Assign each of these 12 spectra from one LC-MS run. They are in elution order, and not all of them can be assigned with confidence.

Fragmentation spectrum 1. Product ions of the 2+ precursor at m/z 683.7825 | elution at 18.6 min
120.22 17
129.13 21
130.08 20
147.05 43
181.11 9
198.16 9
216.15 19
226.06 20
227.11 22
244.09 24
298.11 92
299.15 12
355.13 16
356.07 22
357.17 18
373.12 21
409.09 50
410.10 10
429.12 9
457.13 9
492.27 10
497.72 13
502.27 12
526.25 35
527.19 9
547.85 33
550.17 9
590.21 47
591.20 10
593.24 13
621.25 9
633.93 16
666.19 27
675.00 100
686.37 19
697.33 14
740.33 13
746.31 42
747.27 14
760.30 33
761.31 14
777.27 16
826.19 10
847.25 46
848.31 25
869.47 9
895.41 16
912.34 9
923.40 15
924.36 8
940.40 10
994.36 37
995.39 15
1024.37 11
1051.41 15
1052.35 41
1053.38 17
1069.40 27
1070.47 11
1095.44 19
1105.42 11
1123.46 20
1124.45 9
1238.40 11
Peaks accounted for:
  129.13 y1-H2O
  147.05 y1
  216.15 a2
  226.06 b2-H2O
  227.11 b2-NH3
  244.09 b2
  298.11 y2
  355.13 b3-H2O
  356.07 b3-NH3
  373.12 b3
  409.09 y3-H2O
  492.27 a4
  497.72 y7++
  502.27 b4-H2O
  590.21 y4
  591.20 y4 iso1
  593.24 a5
  621.25 b5
  675.00 prec-H2O++
  746.31 y5
  747.27 y5 iso1
  760.30 b6-NH3
  761.31 b6-NH3 iso1
  777.27 b6
  847.25 y6
  848.31 y6 iso1
  923.40 b7-NH3
  924.36 b7-NH3 iso1
  940.40 b7
  994.36 y7
  995.39 y7 iso1
  1051.41 b8-H2O
  1069.40 b8
  1070.47 b8 iso1
  1105.42 y8-H2O
  1123.46 y8
  1124.45 y8 iso1
  1238.40 y9
Candidate: QDEFTRYEC[Trioxidation]K 0.90

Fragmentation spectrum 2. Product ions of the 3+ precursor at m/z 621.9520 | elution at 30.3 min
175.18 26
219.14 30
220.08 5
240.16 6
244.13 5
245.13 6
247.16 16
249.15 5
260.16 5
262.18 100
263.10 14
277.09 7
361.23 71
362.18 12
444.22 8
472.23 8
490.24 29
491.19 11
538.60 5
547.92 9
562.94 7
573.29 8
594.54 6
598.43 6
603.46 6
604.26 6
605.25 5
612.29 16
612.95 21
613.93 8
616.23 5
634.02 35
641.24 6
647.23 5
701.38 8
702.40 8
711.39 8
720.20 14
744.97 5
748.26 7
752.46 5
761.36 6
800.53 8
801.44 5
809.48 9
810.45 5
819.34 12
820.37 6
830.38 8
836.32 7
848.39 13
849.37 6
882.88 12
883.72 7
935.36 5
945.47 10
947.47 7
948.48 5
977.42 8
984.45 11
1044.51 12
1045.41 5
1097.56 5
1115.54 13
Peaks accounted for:
  175.18 y1
  219.14 a2
  244.13 y2-H2O
  245.13 y2-NH3
  247.16 b2
  262.18 y2
  361.23 y3
  362.18 y3 iso1
  472.23 y4-H2O
  490.24 y4
  491.19 y4 iso1
  547.92 b9++
  612.29 b10++
  641.24 y5
  744.97 y12++
  748.26 b6
  752.46 b12++
  800.53 y13-H2O++
  809.48 y13++
  819.34 b7
  820.37 b7 iso1
  882.88 y14++
  947.47 b8
  948.48 b8 iso1
Candidate: VFEKDEAKFEC[Trioxidation]EVSR 0.90

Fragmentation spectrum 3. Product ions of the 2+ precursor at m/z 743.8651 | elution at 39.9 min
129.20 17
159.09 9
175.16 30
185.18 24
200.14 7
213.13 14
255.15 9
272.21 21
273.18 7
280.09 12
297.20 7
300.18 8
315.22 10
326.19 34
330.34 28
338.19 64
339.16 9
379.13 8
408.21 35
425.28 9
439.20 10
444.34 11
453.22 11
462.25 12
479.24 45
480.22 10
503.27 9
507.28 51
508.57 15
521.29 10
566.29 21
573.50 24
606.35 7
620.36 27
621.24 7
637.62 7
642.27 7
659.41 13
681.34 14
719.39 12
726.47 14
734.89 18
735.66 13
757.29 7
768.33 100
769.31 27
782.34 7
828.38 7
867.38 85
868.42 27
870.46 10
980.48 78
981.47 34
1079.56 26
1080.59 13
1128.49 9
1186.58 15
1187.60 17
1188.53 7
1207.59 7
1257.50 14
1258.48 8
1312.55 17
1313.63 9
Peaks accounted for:
  175.16 y1
  280.09 b2
  338.19 y2
  408.21 b3
  453.22 y3
  479.24 a4
  507.28 b4
  566.29 y4
  620.36 b5
  621.24 b5 iso1
  681.34 y5
  719.39 b6
  734.89 prec-H2O++
  768.33 y6
  769.31 y6 iso1
  867.38 y7
  868.42 y7 iso1
  980.48 y8
  981.47 y8 iso1
  1079.56 y9
  1080.59 y9 iso1
  1207.59 y10
  1312.55 b11
  1313.63 b11 iso1
Candidate: KC[Trioxidation]QVLVSDIDYR 0.85

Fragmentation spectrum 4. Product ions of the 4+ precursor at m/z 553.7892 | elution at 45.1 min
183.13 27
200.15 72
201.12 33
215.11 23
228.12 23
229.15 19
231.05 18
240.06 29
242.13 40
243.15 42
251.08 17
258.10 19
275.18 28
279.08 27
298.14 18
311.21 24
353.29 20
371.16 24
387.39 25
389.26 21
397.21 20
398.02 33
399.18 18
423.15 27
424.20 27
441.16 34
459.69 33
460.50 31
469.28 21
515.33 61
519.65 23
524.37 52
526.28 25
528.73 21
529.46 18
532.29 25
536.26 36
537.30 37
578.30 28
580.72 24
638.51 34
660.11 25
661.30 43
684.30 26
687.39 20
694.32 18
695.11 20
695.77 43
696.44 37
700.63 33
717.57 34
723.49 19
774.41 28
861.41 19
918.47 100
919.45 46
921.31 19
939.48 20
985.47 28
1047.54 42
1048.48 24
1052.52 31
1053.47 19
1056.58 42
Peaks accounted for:
  242.13 b2
  243.15 b4++
  275.18 y2
  298.14 b5++
  459.69 y8++
  469.28 b8++
  524.37 y9++
  532.29 y4
  578.30 b5-NH3
  580.72 y10++
  638.51 y11++
  661.30 y5
  695.77 y12++
  700.63 y18+++
  723.49 b6
  774.41 y6
  861.41 y7
  918.47 y8
  919.45 y8 iso1
  1047.54 y9
  1048.48 y9 iso1
  1052.52 b9
  1053.47 b9 iso1
Candidate: IKLEQ[Ammonia-loss]QVDDLEGSLEQEKK 0.60; IKLEQQ[Ammonia-loss]VDDLEGSLEQEKK 0.15
Too few site-determining ions to place the modification firmly.

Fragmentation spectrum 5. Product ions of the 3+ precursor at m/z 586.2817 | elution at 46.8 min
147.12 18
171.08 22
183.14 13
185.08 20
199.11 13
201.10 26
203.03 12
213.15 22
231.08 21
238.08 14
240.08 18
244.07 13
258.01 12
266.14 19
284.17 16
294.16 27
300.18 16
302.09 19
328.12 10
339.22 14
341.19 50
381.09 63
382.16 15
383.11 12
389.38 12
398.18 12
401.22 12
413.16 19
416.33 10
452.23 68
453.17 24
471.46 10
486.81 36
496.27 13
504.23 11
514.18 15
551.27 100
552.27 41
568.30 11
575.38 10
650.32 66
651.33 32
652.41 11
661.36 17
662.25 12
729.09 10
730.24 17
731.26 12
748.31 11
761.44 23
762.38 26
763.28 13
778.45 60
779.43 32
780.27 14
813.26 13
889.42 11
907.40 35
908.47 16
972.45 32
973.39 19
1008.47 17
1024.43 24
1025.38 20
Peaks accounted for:
  147.12 y1
  203.03 a2
  231.08 b2
  294.16 y2
  302.09 b3
  381.09 y3
  382.16 y3 iso1
  413.16 b4-H2O
  452.23 y4
  453.17 y4 iso1
  514.18 b5-H2O
  551.27 y5
  552.27 y5 iso1
  650.32 y6
  651.33 y6 iso1
  730.24 b7-H2O
  748.31 b7
  778.45 y7
  779.43 y7 iso1
  907.40 y8
  908.47 y8 iso1
  1008.47 y9
Candidate: ETAETDTTEQVVASFK at M+1 0.99

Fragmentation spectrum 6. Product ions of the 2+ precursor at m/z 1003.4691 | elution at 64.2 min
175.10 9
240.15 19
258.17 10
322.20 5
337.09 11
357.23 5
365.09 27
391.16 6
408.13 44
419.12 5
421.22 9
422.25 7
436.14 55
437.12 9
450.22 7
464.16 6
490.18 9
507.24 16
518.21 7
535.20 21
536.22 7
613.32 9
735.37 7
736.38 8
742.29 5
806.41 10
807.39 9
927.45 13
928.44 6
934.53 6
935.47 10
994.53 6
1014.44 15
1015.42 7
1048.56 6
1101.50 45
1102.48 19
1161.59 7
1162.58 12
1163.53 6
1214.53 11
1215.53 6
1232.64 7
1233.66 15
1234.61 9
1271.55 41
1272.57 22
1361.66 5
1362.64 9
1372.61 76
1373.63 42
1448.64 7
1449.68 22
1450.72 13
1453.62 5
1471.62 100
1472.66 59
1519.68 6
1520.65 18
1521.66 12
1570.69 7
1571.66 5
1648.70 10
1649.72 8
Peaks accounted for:
  175.10 y1
  322.20 y2
  337.09 a3
  365.09 b3
  408.13 a4
  419.12 b4-NH3
  436.14 b4
  437.12 b4 iso1
  450.22 y3
  507.24 a5
  518.21 b5-NH3
  535.20 b5
  536.22 b5 iso1
  613.32 y4
  735.37 b7
  736.38 y13++
  742.29 y5
  927.45 y7
  928.44 y7 iso1
  994.53 prec-H2O++
  1014.44 y8
  1015.42 y8 iso1
  1101.50 y9
  1102.48 y9 iso1
  1214.53 y10
  1215.53 y10 iso1
  1271.55 y11
  1272.57 y11 iso1
  1372.61 y12
  1373.63 y12 iso1
  1453.62 y13-H2O
  1471.62 y13
  1472.66 y13 iso1
  1570.69 y14
  1571.66 y14 iso1
Candidate: VC[Trioxidation]NAVVTGLSSGQEYQFR 0.85

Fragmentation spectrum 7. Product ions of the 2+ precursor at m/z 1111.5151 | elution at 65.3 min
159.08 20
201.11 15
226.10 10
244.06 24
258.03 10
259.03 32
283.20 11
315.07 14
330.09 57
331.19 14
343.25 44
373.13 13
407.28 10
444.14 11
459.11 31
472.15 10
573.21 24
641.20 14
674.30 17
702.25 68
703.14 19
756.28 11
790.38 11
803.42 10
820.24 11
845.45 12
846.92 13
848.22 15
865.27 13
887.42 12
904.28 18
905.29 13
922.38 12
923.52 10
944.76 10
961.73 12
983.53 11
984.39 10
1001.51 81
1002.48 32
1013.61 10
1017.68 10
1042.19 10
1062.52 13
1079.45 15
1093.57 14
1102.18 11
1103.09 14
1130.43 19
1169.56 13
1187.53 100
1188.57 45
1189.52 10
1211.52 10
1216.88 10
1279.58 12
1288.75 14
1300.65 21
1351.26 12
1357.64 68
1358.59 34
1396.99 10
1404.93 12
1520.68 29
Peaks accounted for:
  259.03 b2
  330.09 b3
  343.25 y3
  459.11 b4
  472.15 y4
  573.21 b5 or y5
  674.30 y6
  702.25 b6
  703.14 b6 iso1
  803.42 y7
  848.22 b7-NH3
  865.27 b7
  887.42 y8-NH3
  904.28 b8-H2O
  922.38 b8
  983.53 y9-H2O
  1001.51 y9
  1002.48 y9 iso1
  1130.43 y10
  1169.56 y11-H2O
  1187.53 y11
  1188.57 y11 iso1
  1300.65 y12
  1357.64 y13
  1358.59 y13 iso1
  1520.68 y14
Candidate: [Formyl]-VMAENEYGIGEPTETTEPVK 0.85

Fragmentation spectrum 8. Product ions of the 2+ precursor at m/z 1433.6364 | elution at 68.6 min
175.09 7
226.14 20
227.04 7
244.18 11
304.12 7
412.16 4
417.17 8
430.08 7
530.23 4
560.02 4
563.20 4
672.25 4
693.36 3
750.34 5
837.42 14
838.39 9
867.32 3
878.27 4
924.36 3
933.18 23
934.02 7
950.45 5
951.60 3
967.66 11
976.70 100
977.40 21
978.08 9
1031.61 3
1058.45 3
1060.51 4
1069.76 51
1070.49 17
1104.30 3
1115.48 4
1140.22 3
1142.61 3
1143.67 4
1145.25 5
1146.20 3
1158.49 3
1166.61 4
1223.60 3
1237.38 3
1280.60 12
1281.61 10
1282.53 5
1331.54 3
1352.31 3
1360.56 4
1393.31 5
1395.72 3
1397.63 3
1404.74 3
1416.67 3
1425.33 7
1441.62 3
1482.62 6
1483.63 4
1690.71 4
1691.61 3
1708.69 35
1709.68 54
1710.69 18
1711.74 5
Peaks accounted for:
  175.09 y1
  304.12 y2
  417.17 y3
  530.23 y4
  693.36 y5
  750.34 y6
  837.42 y7
  838.39 y7 iso1
  933.18 y17++
  950.45 y8
  951.60 y8 iso1
  967.66 y18-H2O++
  976.70 y18++
  1069.76 y19++
  1158.49 b9
  1166.61 y10
  1223.60 y11
  1237.38 b10-H2O
  1280.60 y12
  1281.61 y12 iso1
  1395.72 y13
  1482.62 y14
  1483.63 y14 iso1
  1690.71 y16-H2O
  1691.61 y16-H2O iso1
  1708.69 y16
Candidate: ESM[Oxidation]TLC[Trioxidation]WSRPESDGGSEISGYIIER 0.80

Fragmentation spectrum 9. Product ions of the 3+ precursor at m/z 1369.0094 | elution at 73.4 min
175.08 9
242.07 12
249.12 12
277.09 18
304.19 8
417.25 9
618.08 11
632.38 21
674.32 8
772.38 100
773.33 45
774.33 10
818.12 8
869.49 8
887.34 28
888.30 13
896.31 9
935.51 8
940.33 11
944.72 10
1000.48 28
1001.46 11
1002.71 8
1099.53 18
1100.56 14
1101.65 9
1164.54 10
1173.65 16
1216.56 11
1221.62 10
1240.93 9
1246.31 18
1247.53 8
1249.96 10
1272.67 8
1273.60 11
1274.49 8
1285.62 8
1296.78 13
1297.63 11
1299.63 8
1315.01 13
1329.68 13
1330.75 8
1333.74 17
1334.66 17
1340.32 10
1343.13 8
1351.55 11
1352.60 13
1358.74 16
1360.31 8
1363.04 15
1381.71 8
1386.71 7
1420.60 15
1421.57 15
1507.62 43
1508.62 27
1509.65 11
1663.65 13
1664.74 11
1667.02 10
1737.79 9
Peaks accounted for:
  175.08 y1
  249.12 a2
  277.09 b2
  304.19 y2
  417.25 y3
  632.38 b5
  772.38 y6
  773.33 y6 iso1
  887.34 y7
  888.30 y7 iso1
  940.33 y17++
  1000.48 y8
  1001.46 y8 iso1
  1099.53 y9
  1100.56 y9 iso1
  1216.56 b10
  1249.96 b23++
  1299.63 b24++
  1329.68 b11
  1330.75 b11 iso1
  1333.74 y11 or b25-H2O++
  1343.13 b25++
  1386.71 b12
  1420.60 y12
  1421.57 y12 iso1
  1507.62 y13
  1508.62 y13 iso1
  1663.65 y15
  1664.74 y15 iso1
  1667.02 b31++
  1737.79 b15
Candidate: LYLKNPDKEDLGTYSVSVSDTDGVSSSFVLDPEELER at M+1 0.90

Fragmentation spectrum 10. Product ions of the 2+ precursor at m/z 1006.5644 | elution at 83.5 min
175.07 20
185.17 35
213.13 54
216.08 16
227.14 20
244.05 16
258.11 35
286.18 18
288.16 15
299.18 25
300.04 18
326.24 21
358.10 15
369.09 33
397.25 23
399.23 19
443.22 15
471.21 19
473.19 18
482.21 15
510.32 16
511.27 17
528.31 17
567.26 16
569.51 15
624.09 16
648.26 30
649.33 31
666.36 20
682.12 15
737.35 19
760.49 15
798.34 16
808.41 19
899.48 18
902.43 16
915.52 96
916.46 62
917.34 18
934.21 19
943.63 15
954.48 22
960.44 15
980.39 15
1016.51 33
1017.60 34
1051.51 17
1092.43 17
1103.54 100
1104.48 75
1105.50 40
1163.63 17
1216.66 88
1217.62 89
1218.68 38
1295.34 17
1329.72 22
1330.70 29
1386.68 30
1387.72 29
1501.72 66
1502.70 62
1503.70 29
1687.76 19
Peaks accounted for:
  175.07 y1
  185.17 a2
  213.13 b2
  288.16 y2
  326.24 b3
  511.27 b5
  648.26 y5
  666.36 b7-NH3
  915.52 y8
  916.46 y8 iso1
  1016.51 y9
  1103.54 y10
  1104.48 y10 iso1
  1216.66 y11
  1329.72 y12
  1386.68 y13
  1387.72 y13 iso1
  1501.72 y14
  1502.70 y14 iso1
Candidate: LVIGQN[Deamidated]GILSTPAVSC[Carbamidomethyl]IIR 0.90

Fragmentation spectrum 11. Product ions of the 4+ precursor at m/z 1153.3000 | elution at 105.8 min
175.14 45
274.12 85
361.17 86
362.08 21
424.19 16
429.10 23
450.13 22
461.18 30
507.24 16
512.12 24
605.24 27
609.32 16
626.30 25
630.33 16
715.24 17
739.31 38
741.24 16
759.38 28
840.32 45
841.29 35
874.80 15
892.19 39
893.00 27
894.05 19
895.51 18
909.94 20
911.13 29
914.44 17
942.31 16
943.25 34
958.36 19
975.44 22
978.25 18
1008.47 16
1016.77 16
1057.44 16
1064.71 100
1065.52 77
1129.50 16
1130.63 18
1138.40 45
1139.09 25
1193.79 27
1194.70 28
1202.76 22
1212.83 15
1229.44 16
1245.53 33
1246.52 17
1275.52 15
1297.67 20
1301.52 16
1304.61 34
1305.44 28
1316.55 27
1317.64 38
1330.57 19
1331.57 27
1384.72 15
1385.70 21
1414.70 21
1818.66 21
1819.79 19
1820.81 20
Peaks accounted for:
  175.14 y1
  274.12 y2
  361.17 y3
  362.08 y3 iso1
  512.12 y4
  626.30 y5
  715.24 b6 or y13++
  739.31 y6
  840.32 y7
  909.94 b15++
  958.36 b16++
  1008.47 y9-NH3
  1245.53 y11
  1246.52 y11 iso1
  1316.55 y12
  1384.72 b11
  1414.70 b24-H2O++
  1818.66 b15
  1819.79 b15 iso1
Candidate: IYKNPVYEDFDFSEAPMFTQPLVNTYAIAGYNATLNC[Trioxidation]SVR 0.40

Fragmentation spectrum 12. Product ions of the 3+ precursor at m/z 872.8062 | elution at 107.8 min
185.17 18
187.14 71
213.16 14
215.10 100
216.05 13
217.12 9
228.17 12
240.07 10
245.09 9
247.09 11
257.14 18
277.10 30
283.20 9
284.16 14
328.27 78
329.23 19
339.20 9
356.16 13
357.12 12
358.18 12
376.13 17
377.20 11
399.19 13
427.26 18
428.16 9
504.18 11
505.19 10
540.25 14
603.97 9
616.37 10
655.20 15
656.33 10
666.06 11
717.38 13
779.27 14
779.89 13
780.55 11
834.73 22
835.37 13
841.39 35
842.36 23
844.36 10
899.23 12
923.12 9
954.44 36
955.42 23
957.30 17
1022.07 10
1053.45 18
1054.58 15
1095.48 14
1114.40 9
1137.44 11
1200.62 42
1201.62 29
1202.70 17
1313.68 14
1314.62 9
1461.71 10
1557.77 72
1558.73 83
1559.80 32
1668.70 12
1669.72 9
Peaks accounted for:
  187.14 a2
  215.10 b2
  284.16 y2
  328.27 b3 or y5++
  427.26 b4
  540.25 y4
  655.20 y5
  779.27 y12++
  841.39 y6
  842.36 y6 iso1
  954.44 y7
  955.42 y7 iso1
  957.30 y15++
  1053.45 y8
  1054.58 y8 iso1
  1095.48 y17++
  1200.62 y9
  1201.62 y9 iso1
  1313.68 y10
  1314.62 y10 iso1
  1557.77 y12
  1558.73 y12 iso1
Candidate: TLLVFEVQQPFLFVLWDQQHK at M+1 0.50; TLLVFEVQQ[Deamidated]PFLFVLWDQQHK 0.20; TLLVFEVQ[Deamidated]QPFLFVLWDQQHK 0.10

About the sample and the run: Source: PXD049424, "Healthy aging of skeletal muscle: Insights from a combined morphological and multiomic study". Taxonomy: Homo sapiens. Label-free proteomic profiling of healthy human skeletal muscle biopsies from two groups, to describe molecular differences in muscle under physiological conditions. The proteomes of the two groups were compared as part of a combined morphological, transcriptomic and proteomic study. Sample details: material: skeletal muscle biopsy; clinical group: healthy (no neuromuscular disorder); extract: whole tissue protein lysate, tryptic digest. The proteins were cleaved with trypsin. Instrument used: Orbitrap Fusion Lumos. Fragmentation used: HCD. Expect fragment mass errors of up to 0.5 m/z.